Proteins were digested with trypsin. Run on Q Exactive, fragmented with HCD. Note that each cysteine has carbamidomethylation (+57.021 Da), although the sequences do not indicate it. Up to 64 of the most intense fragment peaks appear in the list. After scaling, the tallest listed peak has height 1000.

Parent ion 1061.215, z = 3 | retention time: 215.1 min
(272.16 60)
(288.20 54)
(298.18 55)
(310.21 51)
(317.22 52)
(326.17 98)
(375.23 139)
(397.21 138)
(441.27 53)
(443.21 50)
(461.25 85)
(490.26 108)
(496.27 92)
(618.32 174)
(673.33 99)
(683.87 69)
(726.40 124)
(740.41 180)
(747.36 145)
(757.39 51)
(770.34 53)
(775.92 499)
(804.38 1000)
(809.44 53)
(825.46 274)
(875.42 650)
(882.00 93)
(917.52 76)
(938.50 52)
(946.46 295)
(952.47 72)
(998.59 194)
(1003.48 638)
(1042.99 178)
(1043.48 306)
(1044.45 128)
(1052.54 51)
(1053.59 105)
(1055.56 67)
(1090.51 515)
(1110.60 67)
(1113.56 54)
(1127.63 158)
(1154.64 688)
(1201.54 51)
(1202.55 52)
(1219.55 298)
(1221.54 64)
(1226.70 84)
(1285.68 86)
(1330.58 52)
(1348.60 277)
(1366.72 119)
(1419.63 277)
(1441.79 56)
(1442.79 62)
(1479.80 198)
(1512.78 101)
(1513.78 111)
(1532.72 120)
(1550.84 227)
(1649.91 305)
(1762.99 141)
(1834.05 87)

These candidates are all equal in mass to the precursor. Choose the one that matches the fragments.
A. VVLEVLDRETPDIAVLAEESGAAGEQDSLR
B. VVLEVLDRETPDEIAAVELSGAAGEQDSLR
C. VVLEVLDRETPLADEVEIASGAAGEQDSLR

A fits best. Matched b and y ions by option: 28 for A, 15 for B and 15 for C.

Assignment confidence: very strong, 99%
Interpreted peaks: 288.20: y2; 326.17: PDI internal; 375.23: y3; 397.21: PDIA internal; 441.27: b4; 490.26: y4; 496.27: PDIAV internal; 618.32: y5; 683.87: b12^2; 740.41: b13^2; 747.36: y6; 775.92: b14^2; 804.38: y7; 825.46: b15^2; 875.42: y8; 882.00: b16^2; 917.52: b17^2; 946.46: y9; 1003.48: y10; 1053.59: b9; 1090.51: y11; 1154.64: b10; 1201.54: y12-H2O; 1202.55: y12-H2O+i; 1219.55: y12; 1330.58: y13-H2O; 1348.60: y13; 1366.72: b12; 1419.63: y14; 1479.80: b13; 1532.72: y15; 1550.84: b14; 1649.91: b15; 1762.99: b16